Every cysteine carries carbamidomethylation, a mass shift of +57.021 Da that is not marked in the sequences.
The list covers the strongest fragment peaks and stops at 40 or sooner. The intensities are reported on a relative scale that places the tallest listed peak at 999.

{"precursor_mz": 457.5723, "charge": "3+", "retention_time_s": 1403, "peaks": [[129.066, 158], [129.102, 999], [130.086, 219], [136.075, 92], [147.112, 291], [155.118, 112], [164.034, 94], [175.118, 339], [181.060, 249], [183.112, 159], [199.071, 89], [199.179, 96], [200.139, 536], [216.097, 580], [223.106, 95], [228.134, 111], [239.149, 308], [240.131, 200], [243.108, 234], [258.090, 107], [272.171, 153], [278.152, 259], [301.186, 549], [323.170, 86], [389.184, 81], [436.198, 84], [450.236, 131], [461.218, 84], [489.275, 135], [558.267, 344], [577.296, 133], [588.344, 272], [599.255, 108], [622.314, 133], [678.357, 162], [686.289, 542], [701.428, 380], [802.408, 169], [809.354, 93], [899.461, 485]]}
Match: SQQKPPQGIEMK (confidence 99%)
Elemental formula: C58H99N17O19S
Calculated monoisotopic mass: 1369.7024 Da
Explained intensity: 39%
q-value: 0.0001
Protein match: Phosphoacetylglucosamine mutase (Pgm3, Q9CYR6)
Species: Mus musculus
Assigned peaks:
m/z 129.10: y1-H2O
m/z 130.09: y1-NH3
m/z 147.11: y1
m/z 199.07: b2-NH3
m/z 216.10: b2
m/z 278.15: y2
m/z 323.17: internal PPQ
m/z 389.18: y3-H2O
m/z 450.24: y8++
m/z 577.30: y5
m/z 622.31: internal PPQGIE
m/z 802.41: y7
m/z 899.46: y8

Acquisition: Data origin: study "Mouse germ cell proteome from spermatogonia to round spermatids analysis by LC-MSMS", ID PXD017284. Sample: Mus musculus. Proteomic profiling of mouse male germ cells isolated at nine sub-stages of spermatogenesis, from spermatogonia through meiosis to round spermatids. Each sample's peptides were split into five high-pH fractions and each fraction was analysed three times. The sample: material: male germ cells; fraction: fraction 2. Protease for the digest: trypsin. Measured on Q Exactive HF (HCD).